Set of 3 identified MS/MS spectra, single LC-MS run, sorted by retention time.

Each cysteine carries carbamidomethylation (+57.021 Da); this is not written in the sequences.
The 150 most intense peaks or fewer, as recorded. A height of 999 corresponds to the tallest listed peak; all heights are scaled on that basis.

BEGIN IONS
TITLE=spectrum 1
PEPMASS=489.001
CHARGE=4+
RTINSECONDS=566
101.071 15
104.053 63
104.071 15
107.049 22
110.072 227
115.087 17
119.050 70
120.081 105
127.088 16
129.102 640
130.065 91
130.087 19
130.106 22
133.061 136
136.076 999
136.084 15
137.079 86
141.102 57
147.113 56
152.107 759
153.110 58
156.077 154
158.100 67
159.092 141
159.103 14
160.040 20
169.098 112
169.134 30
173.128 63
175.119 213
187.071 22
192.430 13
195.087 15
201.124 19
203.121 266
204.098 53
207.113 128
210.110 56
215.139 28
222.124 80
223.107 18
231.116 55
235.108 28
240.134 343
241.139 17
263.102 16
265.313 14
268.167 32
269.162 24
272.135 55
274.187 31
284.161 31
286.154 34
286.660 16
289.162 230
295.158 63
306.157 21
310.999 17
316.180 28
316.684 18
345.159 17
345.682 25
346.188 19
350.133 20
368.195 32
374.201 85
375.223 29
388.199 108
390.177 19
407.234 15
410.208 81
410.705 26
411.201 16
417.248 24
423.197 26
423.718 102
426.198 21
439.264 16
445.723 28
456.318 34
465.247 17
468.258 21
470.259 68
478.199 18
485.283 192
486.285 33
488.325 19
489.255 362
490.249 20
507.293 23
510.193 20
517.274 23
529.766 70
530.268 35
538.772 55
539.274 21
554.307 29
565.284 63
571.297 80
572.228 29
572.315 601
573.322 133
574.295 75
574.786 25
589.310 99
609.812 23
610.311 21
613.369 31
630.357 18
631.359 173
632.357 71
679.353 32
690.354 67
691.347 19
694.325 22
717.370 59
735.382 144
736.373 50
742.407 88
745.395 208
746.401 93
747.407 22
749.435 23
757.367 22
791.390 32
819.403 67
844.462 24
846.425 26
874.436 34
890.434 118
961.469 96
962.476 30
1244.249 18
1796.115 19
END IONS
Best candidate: EKPAVLGHDEAAYSK[Crotonyl]NR [probable]
Chemical formula: C85H133N25O28
Backbone bonds with an ion: 7 of 16
From protein: Peptidoglycan-associated lipoprotein (pal, P0A913)
Species: Escherichia coli
Annotated peaks: 110.07 = imm. H; 136.08 = imm. Y; 137.08 = imm. Y isotope; 169.10 = b3-H2O^2; 175.12 = y1; 240.13 = b2-H2O; 241.14 = b2-H2O isotope; 268.17 = PAV internal; 272.14 = y2-NH3; 286.66 = y4^2; 289.16 = y2; 368.20 = y5^2; 423.20 = LGHD internal; 465.25 = b9-H2O^2; 468.26 = y3-NH3; 485.28 = y3; 486.29 = y3 isotope; 507.29 = b5-H2O; 529.77 = b10-H2O^2; 530.27 = b10-H2O^2 isotope; 538.77 = b10^2; 539.27 = b10^2 isotope; 554.31 = y4-H2O; 565.28 = b11-H2O^2; 572.32 = y4; 573.32 = y4 isotope; 574.30 = b11^2; 609.81 = b12^2; 610.31 = b12^2 isotope; 691.35 = b13^2; 717.37 = y5-H2O; 735.38 = y5; 791.39 = y14-NH3^2

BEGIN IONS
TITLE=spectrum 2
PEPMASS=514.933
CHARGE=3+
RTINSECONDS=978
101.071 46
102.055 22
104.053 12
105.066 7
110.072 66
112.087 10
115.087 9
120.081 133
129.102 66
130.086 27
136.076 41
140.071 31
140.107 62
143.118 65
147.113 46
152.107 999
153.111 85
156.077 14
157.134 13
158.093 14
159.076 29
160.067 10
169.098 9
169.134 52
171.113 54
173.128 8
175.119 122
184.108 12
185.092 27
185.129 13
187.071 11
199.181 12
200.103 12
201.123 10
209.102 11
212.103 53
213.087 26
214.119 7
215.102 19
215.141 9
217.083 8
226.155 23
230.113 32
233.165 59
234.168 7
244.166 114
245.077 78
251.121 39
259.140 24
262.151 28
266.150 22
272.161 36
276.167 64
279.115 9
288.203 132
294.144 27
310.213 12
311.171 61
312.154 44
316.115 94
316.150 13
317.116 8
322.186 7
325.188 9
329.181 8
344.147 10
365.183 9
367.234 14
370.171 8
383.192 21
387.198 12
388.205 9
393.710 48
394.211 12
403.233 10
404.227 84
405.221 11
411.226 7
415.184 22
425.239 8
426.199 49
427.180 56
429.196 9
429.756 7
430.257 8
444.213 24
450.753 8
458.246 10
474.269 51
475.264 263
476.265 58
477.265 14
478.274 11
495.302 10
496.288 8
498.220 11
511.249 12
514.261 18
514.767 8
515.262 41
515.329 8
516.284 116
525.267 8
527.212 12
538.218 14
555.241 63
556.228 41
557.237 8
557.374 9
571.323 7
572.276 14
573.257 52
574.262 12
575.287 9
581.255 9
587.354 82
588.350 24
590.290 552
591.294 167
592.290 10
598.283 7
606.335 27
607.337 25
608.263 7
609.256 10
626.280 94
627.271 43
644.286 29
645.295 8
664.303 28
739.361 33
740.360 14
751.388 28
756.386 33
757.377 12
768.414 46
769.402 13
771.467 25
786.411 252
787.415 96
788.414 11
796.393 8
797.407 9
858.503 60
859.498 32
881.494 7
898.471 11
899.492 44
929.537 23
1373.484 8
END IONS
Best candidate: QTVDEALK[Crotonyl]DAQTR [confident]
Chemical formula: C64H107N19O25
Backbone bonds with an ion: 11 of 12
From protein: Maltose/maltodextrin-binding periplasmic protein (malE, P0AEY0)
Species: Escherichia coli
Annotated peaks: 101.07 = a1; 102.06 = imm. E; 112.09 = imm. R-NH3; 157.13 = AL-CO internal; 158.09 = y1-NH3; 159.08 = DA-CO internal; 173.13 = TV-CO internal; 175.12 = y1; 185.13 = AL internal; 187.07 = DA internal; 200.10 = AQ internal; 201.12 = TV internal; 212.10 = b2-H2O; 213.09 = b2-NH3; 215.10 = VD internal; 217.08 = DE-CO internal; 230.11 = b2; 245.08 = DE internal; 259.14 = y2-NH3; 276.17 = y2; 310.21 = LK[Crotonyl] internal; 311.17 = b3-H2O; 312.15 = b3-NH3; 316.12 = DEA internal; 316.15 = TVD internal; 317.12 = DEA internal isotope; 329.18 = b3; 344.15 = VDE internal; 383.19 = K[Crotonyl]DA internal; 387.20 = y3-NH3; 393.71 = y6^2; 394.21 = y6^2 isotope; 404.23 = y3; 415.18 = VDEA internal; 425.24 = LK[Crotonyl]D internal; 426.20 = b4-H2O; 427.18 = b4-NH3; 429.20 = DEAL internal; 444.21 = b4; 475.26 = y4; 476.27 = y4 isotope; 477.27 = y4 2nd isotope; 511.25 = K[Crotonyl]DAQ internal; 555.24 = b5-H2O; 556.23 = b5-NH3; 572.28 = y5-H2O; 573.26 = b5; 574.26 = b5 isotope; 590.29 = y5; 591.29 = y5 isotope; 626.28 = b6-H2O; 627.27 = b6-NH3; 644.29 = b6; 645.30 = b6 isotope; 739.36 = b7-H2O; 740.36 = b7-H2O isotope; 757.38 = b7; 786.41 = y6; 787.42 = y6 isotope; 788.41 = y6 2nd isotope; 881.49 = y7-H2O; 899.49 = y7

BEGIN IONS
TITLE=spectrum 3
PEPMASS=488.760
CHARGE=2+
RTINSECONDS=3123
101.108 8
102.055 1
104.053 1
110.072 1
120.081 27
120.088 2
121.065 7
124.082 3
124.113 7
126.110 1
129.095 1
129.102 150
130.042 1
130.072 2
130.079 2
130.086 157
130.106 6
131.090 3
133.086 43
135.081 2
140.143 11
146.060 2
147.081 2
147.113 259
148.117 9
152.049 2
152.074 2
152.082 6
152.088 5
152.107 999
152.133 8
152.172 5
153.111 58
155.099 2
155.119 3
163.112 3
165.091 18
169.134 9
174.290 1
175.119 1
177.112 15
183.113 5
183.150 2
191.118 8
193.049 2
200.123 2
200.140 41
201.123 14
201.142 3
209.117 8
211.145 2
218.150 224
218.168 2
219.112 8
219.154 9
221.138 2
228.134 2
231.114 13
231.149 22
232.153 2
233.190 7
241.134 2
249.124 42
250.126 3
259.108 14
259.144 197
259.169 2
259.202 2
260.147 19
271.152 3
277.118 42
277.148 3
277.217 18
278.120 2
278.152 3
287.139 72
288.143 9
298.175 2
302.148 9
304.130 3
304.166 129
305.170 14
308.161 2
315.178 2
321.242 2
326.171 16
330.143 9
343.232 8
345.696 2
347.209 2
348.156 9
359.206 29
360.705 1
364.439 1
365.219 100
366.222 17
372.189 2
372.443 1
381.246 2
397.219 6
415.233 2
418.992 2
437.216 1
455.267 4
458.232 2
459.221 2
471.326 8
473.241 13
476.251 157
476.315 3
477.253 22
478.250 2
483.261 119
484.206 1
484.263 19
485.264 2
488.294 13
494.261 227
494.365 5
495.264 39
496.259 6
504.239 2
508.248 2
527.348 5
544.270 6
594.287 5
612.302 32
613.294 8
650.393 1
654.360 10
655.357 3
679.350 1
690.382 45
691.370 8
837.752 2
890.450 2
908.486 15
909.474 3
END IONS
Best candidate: QSAK[Crotonyl]EFAK [confident]
Chemical formula: C44H69N11O14
Backbone bonds with an ion: 5 of 7
From protein: Protein TraC (traC, P18004)
Species: Escherichia coli
Annotated peaks: 101.11 = imm. K; 102.06 = imm. E; 120.08 = imm. F; 129.10 = y1-H2O; 130.09 = y1-NH3; 131.09 = y1-NH3 isotope; 147.11 = y1; 148.12 = y1 isotope; 191.12 = FA-CO internal; 200.14 = y2-H2O; 201.12 = y2-NH3; 201.14 = y2-H2O isotope; 218.15 = y2; 219.11 = FA internal; 219.15 = y2 isotope; 249.12 = EF-CO internal; 250.13 = EF-CO internal isotope; 259.11 = EF-H2O internal; 277.12 = EF internal; 278.12 = EF internal isotope; 287.14 = b3; 288.14 = b3 isotope; 298.18 = K[Crotonyl]E-CO internal; 308.16 = K[Crotonyl]E-H2O internal; 326.17 = K[Crotonyl]E internal; 330.14 = EFA-H2O internal; 345.70 = y5^2; 347.21 = y3-H2O; 348.16 = EFA internal; 365.22 = y3; 366.22 = y3 isotope; 473.24 = K[Crotonyl]EF internal; 476.25 = y4-H2O; 477.25 = y4-H2O isotope; 483.26 = b4; 484.26 = b4 isotope; 485.26 = b4 2nd isotope; 494.26 = y4; 495.26 = y4 isotope; 594.29 = b5-H2O; 612.30 = b5; 690.38 = y5

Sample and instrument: The sample derives from Escherichia coli. Conditions of this sample: material: whole-cell protein; genotype: wild type; extract: crotonyl-lysine peptide enrichment. Digest: trypsin. Instrument used: Q Exactive. Fragmentation used: HCD.